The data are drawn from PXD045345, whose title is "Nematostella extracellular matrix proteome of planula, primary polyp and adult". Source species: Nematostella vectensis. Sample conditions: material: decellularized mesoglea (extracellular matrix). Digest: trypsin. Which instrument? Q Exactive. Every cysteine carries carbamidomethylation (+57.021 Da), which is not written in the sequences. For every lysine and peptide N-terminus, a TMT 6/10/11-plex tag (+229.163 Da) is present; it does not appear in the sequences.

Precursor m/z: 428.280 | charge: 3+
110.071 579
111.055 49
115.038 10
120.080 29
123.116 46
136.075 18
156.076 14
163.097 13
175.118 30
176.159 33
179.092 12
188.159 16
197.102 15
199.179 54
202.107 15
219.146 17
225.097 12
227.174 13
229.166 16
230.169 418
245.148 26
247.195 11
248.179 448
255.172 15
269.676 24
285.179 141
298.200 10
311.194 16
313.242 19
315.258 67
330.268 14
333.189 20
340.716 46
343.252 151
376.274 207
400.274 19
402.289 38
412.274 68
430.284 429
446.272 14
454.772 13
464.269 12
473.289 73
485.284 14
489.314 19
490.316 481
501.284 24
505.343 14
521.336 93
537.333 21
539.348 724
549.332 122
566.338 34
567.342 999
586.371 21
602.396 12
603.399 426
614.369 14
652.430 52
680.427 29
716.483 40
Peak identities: 376.274 [y1] | 490.316 [y2] | 603.399 [y3] | 716.483 [y4] | 343.252 [b1] | 430.284 [b2] | 567.342 [b3] | 680.427 [b4] | 340.716 [b4^2+] | 473.289 [y2-NH3] | 586.371 [y3-NH3] | 412.274 [b2-H2O] | 549.332 [b3-H2O] | 315.258 [a1] | 402.289 [a2] | 539.348 [a3] | 652.430 [a4] | 197.102 [int. SH-CO] | 199.179 [int. IL-CO] | 225.097 [int. SH] | 227.174 [int. IL] | 110.071 [immonium H] | 230.169 [whole tag]
Sequences that fit:
1) LSHILNK, probability 0.95
PTMs: only the fixed ones
Elemental formula: C53[13C]8H105N13[15N]2O14
Calculated monoisotopic mass: 1281.8175 Da
Explained intensity: 79%
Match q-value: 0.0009
Neutral mass: 1281.818 Da